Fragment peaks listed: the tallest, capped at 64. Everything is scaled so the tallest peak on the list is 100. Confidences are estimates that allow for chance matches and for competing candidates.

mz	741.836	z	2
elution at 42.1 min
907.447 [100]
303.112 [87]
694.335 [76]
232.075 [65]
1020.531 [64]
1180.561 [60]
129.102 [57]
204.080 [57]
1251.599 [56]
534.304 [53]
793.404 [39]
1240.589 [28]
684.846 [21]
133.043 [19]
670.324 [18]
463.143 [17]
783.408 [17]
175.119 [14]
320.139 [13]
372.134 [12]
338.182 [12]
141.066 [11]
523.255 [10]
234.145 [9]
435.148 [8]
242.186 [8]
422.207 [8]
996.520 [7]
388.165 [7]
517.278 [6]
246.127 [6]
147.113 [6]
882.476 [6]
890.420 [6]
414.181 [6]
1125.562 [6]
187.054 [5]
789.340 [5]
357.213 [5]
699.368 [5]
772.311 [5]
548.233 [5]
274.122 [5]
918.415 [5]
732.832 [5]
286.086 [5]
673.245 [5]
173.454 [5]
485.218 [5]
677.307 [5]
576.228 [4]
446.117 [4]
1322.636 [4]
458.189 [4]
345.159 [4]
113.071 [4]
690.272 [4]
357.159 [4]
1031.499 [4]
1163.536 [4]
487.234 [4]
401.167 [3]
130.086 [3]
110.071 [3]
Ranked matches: {"C(cam)AAC(cam)LNVC(cam)PVYR": "firm, 99%"}
Modified residues: carbamidomethylation on C1, carbamidomethylation on C4 and carbamidomethylation on C8
Theoretical neutral mass: 1481.6578 Da
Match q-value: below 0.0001
Residues whose order the peaks leave open: P9-V10
Peak annotations:
m/z 133.043: a(1)
m/z 175.119: y(1)
m/z 204.080: a(2)
m/z 232.075: b(2)
m/z 246.127: internal-C(cam)L-CO
m/z 274.122: internal-C(cam)L
m/z 303.112: b(3)
m/z 338.182: y(2)
m/z 345.159: internal-AC(cam)L
m/z 357.159: internal-VC(cam)P
m/z 388.165: internal-C(cam)LN
m/z 435.148: a(4)
m/z 463.143: b(4)
m/z 487.234: internal-C(cam)LNV
m/z 517.278: y(4)-NH3
m/z 534.304: y(4)
m/z 548.233: a(5)
m/z 576.228: b(5)
m/z 673.245: b(6)-NH3
m/z 677.307: y(5)-NH3
m/z 690.272: b(6)
m/z 694.335: y(5)
m/z 732.832: prec-H2O²⁺
m/z 772.311: b(7)-NH3
m/z 789.340: b(7)
m/z 793.404: y(6)
m/z 890.420: y(7)-NH3
m/z 907.447: y(7)
m/z 1020.531: y(8)
m/z 1163.536: y(9)-NH3
m/z 1180.561: y(9)
m/z 1251.599: y(10)
m/z 1322.636: y(11)
Likely interfering peptide: IKDENVIFTGMSK (2+), giving y(1) 147.113, y(2) 234.145, b(2) 242.186, b(3) 357.213, y(4) 422.207, y(5) 523.255, y(6) 670.324, b(6) 699.368, y(7) 783.408, y(8) 882.476, y(9) 996.520, y(10) 1125.562, y(11) 1240.589

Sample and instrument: Species listed for the study: Sulfurospirillum multivorans and Sulfurospirillum cavolei NBRC 109482. Sample conditions: material: cells; extract: crude extract, short SDS gel cleanup. Digestion of the proteins employed trypsin. The instrument in this experiment was Orbitrap Fusion; ions were fragmented by HCD.